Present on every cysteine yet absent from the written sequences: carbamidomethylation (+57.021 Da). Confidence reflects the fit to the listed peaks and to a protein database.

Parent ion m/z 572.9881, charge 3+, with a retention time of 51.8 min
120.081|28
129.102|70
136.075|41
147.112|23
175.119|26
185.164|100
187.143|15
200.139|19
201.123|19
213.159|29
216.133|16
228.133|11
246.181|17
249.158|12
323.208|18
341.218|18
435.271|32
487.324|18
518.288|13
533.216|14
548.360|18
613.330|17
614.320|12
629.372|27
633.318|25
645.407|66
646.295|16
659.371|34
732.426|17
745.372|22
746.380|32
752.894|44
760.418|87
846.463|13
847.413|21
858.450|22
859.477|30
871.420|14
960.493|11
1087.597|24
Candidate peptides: {"VLSDSKDLVTGDLQVK": "highly likely"}
Modified residues: none
Formula: C74H129N19O27
Calculated monoisotopic mass: 1715.9305 Da
Mass error: +6.9 ppm
Explained intensity: 52%
Bond coverage: 9 of 15
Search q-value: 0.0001
Protein match: Uncharacterized protein (100123908, A0A7M7QZR4)
Protein's organism: Nasonia vitripennis
Neutral mass: 1715.942 Da
Peak labels: [(185.164, "a2"), (760.418, "y7"), (129.102, "y1-H2O"), (752.894, "y14++"), (659.371, "y6"), (213.159, "b2"), (1087.597, "y10"), (147.112, "y1"), (745.372, "b7"), (858.450, "b8"), (201.123, "internal LS"), (200.139, "internal QV-CO"), (341.218, "internal LQV"), (487.324, "y4"), (246.181, "y2"), (216.133, "internal SK"), (228.133, "internal QV")]

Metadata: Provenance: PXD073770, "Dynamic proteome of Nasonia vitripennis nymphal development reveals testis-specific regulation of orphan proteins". Taxon: Nasonia vitripennis. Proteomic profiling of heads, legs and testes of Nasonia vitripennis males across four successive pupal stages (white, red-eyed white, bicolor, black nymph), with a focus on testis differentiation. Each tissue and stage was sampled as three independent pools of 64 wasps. Proteolysis was carried out with trypsin. The peptides were measured on Q Exactive HF.